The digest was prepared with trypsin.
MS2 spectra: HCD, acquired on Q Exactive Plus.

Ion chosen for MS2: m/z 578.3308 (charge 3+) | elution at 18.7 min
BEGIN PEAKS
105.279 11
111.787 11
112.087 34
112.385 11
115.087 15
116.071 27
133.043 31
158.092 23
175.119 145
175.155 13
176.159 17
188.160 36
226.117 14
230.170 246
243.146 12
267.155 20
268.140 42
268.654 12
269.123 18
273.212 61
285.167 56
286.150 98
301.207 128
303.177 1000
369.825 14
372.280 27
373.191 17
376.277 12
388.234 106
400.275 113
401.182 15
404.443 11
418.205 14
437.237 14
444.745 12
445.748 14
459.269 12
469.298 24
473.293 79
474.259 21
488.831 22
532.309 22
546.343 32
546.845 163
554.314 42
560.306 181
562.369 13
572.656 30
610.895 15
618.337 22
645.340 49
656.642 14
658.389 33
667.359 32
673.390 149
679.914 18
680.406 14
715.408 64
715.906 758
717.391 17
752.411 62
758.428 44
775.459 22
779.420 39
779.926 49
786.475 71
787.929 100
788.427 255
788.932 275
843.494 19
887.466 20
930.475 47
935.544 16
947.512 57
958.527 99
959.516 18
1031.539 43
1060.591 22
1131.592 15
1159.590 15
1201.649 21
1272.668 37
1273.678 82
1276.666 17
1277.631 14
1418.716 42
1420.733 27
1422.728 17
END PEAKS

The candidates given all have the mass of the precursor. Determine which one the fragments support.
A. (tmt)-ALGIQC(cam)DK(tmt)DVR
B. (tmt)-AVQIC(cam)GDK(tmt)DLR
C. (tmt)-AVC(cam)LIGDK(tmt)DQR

Answer: C ((tmt)-AVC(cam)LIGDK(tmt)DQR).

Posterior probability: 99%
Assigned peaks: 175.119 y1 +R, 303.177 y2 +Q, 418.205 y3 +D, 775.459 y4 +K(tmt), 388.234 y4^2+, 445.748 y5^2+ +D, 947.512 y6 +G, 474.259 y6^2+, 1060.591 y7 +I, 667.359 y9^2+ +C(cam)L, 301.207 b1 +(tmt)-A, 400.275 b2 +V, 560.306 b3 +C(cam), 673.390 b4 +L, 786.475 b5 +I, 843.494 b6 +G, 958.527 b7 +D, 658.389 b8^2+ +K(tmt), 715.906 b9^2+ +D, 158.092 y1-17, 285.167 y2-18, 286.150 y2-17, 401.182 y3-17, 758.428 y4-17, 437.237 y5-17^2+, 930.475 y6-17, 273.212 a1, 372.280 a2, 532.309 a3, 572.656 precursor-17^3+, 373.191 VC(cam)L internal, 473.293 DK(tmt) internal, 645.340 GDK(tmt)D internal, 112.087 imm. R-17, 133.043 imm. C(cam), 230.170 tag ion